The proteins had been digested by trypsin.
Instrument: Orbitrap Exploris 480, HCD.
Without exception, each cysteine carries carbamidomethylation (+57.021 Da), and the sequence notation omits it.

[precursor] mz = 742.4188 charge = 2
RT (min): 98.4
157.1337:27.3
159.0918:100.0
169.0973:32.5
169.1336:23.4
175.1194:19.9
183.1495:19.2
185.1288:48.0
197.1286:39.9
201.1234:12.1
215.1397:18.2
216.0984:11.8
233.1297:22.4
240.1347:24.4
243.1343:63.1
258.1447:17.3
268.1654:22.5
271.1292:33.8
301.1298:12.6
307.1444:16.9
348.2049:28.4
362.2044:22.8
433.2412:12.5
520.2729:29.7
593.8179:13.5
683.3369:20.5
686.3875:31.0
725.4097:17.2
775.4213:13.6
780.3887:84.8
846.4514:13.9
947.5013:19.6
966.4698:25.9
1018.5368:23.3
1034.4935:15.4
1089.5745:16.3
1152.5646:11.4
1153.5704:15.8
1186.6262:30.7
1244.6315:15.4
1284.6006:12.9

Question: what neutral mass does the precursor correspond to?
It is 1482.823 Da, since (m/z − 1.00728) × 2 gives that value.

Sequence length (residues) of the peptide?
The peptide has 14 residues.

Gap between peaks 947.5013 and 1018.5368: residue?
Observed difference: 71.0355. Matching residue: alanine (A). Residue mass: 71.0371.

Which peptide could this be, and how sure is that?
LALPAATALQNICK
Estimated probability: 99%

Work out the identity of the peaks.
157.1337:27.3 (a2)
159.0918:100.0 (none)
169.0973:32.5 (none)
169.1336:23.4 (none)
175.1194:19.9 (none)
183.1495:19.2 (none)
185.1288:48.0 (b2)
197.1286:39.9 (none)
201.1234:12.1 (none)
215.1397:18.2 (none)
216.0984:11.8 (none)
233.1297:22.4 (none)
240.1347:24.4 (internal PAA)
243.1343:63.1 (none)
258.1447:17.3 (none)
268.1654:22.5 (none)
271.1292:33.8 (none)
301.1298:12.6 (none)
307.1444:16.9 (y2)
348.2049:28.4 (none)
362.2044:22.8 (none)
433.2412:12.5 (none)
520.2729:29.7 (none)
593.8179:13.5 (y11++)
683.3369:20.5 (none)
686.3875:31.0 (none)
725.4097:17.2 (none)
775.4213:13.6 (y6)
780.3887:84.8 (none)
846.4514:13.9 (y7)
947.5013:19.6 (y8)
966.4698:25.9 (none)
1018.5368:23.3 (y9)
1034.4935:15.4 (none)
1089.5745:16.3 (y10)
1152.5646:11.4 (none)
1153.5704:15.8 (none)
1186.6262:30.7 (y11)
1244.6315:15.4 (none)
1284.6006:12.9 (none)

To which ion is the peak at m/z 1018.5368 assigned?
m/z 1018.5368 is labelled y9, which refers to the last 9 residues (ATALQNICK), charge 1+.